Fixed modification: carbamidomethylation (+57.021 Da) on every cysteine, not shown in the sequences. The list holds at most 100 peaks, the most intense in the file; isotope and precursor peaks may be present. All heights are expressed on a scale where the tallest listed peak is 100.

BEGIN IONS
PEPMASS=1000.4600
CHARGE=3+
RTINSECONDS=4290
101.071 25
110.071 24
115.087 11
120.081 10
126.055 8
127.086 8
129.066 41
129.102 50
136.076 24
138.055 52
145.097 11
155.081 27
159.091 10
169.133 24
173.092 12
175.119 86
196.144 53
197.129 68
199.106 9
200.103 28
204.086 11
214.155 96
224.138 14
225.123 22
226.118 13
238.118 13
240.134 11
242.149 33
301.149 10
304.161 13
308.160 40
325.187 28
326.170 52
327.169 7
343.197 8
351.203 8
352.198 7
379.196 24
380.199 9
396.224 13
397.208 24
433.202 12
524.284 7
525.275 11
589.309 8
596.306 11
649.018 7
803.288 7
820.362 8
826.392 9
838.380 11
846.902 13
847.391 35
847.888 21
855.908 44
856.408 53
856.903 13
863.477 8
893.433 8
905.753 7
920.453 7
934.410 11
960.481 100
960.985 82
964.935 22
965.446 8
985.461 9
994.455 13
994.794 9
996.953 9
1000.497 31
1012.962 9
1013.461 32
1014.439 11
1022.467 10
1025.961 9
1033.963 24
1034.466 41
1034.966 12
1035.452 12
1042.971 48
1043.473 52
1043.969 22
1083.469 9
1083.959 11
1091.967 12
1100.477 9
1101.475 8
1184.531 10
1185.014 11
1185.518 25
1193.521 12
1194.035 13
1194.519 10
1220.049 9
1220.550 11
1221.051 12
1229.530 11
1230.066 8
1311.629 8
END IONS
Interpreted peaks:
y1	175.119
y2	304.161
y3	433.202
y4	589.309
y13^2	855.908
y17^2	1042.971
y18^2	1100.477
y19^2	1193.521
b2	242.149
b3	343.197
y13-H2O^2	846.902
y13-NH3^2	847.391
y17-H2O^2	1033.963
y17-NH3^2	1034.466
y18-NH3^2	1091.967
y19-H2O^2	1184.531
y19-NH3^2	1185.014
y20-H2O^2	1220.049
b2-H2O	224.138
b2-NH3	225.123
b3-H2O	325.187
b3-NH3	326.170
b4-H2O	396.224
b4-NH3	397.208
b5-H2O	524.284
b5-NH3	525.275
b6-NH3	596.306
a1	101.071
a2	214.155
parent-NH3^3	994.455
internal TA-CO	145.097
internal TA-H2O	155.081
internal TA	173.092
internal AQ	200.103
internal TAQ	301.149
Imm-Y	136.076
Imm-W	159.091
y13-NH3^2 13C	847.888
y13^2 13C	856.408
y13^2 13C2	856.903
parent-NH3^3 13C	994.794
y17-NH3^2 13C	1034.966
y17^2 13C	1043.473
y17^2 13C2	1043.969
y19-NH3^2 13C	1185.518
y20-H2O^2 13C	1220.550
y20-H2O^2 13C2	1221.051
Proposed peptides:
  QITAQAWDGTTDYQVEETSREREER selected as M+1 - uncertain, 50%
  QITAQ(+0.98)AWDGTTDYQVEETSREREER - uncertain, 40%
Deamidation and a 13C precursor both add about 1 Da.
From protein: 17S U2 SnRNP complex component HTATSF1 (HTATSF1, O43719) | Location: 341-365 | Precursor neutral mass: 2998.358 Da (M+1 peak)

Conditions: Organism of origin: Homo sapiens. Conditions of this sample: material: primary fibroblasts; treatment: untreated control; extract: nuclear protein fraction; method: LC-MS/MS Q Exactive, data-dependent, label-free. The proteins underwent trypsin digestion. Peptides were fragmented with HCD.